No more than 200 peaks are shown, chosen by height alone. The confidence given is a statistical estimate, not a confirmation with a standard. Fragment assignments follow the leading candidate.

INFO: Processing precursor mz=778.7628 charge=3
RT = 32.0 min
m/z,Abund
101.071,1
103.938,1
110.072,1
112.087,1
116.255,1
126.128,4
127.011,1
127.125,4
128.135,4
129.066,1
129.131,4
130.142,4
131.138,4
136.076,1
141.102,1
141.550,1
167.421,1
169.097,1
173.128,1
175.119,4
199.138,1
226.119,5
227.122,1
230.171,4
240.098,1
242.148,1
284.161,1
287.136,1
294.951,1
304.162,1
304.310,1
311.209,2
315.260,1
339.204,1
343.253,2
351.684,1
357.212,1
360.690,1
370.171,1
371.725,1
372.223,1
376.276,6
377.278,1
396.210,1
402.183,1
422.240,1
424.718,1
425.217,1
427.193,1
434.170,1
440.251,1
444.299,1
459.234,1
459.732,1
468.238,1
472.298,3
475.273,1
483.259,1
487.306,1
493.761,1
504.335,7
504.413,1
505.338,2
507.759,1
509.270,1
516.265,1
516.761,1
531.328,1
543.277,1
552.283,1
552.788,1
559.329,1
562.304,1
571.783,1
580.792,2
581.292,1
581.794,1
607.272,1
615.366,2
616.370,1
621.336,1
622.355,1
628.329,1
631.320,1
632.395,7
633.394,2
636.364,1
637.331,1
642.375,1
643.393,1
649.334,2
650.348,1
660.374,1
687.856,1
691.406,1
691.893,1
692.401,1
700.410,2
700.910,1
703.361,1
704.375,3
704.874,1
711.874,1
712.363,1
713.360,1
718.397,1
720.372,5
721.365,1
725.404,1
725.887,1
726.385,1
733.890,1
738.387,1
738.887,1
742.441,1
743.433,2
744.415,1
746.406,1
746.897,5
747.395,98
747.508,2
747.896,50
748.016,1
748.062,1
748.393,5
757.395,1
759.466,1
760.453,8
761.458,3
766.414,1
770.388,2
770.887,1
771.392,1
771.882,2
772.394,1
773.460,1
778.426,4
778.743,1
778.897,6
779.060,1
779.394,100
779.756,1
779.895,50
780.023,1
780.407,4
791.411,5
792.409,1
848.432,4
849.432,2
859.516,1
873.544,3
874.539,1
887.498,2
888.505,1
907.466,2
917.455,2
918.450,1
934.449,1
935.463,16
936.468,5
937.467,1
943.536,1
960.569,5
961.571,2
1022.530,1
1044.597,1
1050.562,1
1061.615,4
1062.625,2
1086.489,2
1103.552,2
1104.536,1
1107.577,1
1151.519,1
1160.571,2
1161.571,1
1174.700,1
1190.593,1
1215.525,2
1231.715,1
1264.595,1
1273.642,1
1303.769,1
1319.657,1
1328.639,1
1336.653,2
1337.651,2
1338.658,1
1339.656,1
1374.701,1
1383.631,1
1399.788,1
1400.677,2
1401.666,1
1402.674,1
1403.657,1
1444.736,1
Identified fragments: b9 = 935.463; y4 = 760.453; y3 = 632.395; y2 = 504.335; y1 = 376.276; b9 M+1 = 936.468; y6 = 960.569; b7 = 791.411; internal PAG = 226.119; b6 = 720.372; y7 = 1061.615; intact tag = 230.171; tag reporter = 130.142; tag reporter = 128.135; b8 = 848.432; tag reporter = 131.138; tag reporter = 127.125; tag reporter = 129.131; tag reporter = 126.128; y4 M+1 = 761.458; y5 = 873.544; b12 = 1160.571; b9-H2O = 917.455; a9 = 907.466; y7 M+1 = 1062.625; y6 M+1 = 961.571; y11^2+ = 700.410; b8 M+1 = 849.432; b11 = 1103.552; b5 = 649.334; y2 M+1 = 505.338; y3 M+1 = 633.394; y3-NH3 = 615.366; b9 M+2 = 937.467; y9 = 1231.715; y11-NH3^2+ = 691.893; b7 M+1 = 792.409; internal PAGL = 339.204; internal SAAG = 287.136; y11^2+ M+1 = 700.910; b9-H2O M+1 = 918.450; b12 M+1 = 1161.571; y11-H2O^2+ = 691.406; y1 M+1 = 377.278; y2-NH3 = 487.306; y8 = 1174.700; b3 = 475.273; y7-NH3 = 1044.597; internal PAGLT = 440.251; imm(Q) = 101.071; internal PAG M+1 = 227.122; y4-H2O = 742.441; y6-NH3 = 943.536; b4 = 562.304; b14 = 1374.701; b5-H2O = 631.320; internal AGL = 242.148; y3-NH3 M+1 = 616.370
Assignment: (+229.16)-SASSSAAGSPAGLTSLQQQK(+229.16) (very strong)
Modifications: a TMT 6/10/11-plex tag on the N-terminus and a TMT 6/10/11-plex tag on K20
Formula: C92[13C]8H170N26[15N]2O35
Calculated monoisotopic mass: 2333.2592 Da
Mass error: +3.1 ppm
Intensity explained: 26%
Bonds covered: 16 of 19
Measured neutral mass: 2333.267 Da
Order taken from the database: S1-S3, P10-A11
Likely co-fragmented peptide: (+229.16)-LESTLNYGM(+15.99)ER [z=2] - y1 = 175.119; y2 = 304.162; b2 = 472.298; b3 = 559.329; b4 = 660.374; b5 = 773.460; b7 = 1050.562; y9 = 1086.489; y10 = 1215.525

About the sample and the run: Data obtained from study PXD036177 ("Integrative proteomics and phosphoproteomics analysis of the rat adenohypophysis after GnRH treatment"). Source organism: Rattus norvegicus. Sample conditions: material: adenohypophysis; multiplexed conditions: negative control and GnRH (gonadorelin) treated. Proteins were proteolysed with trypsin. Acquired on Q Exactive HF with HCD.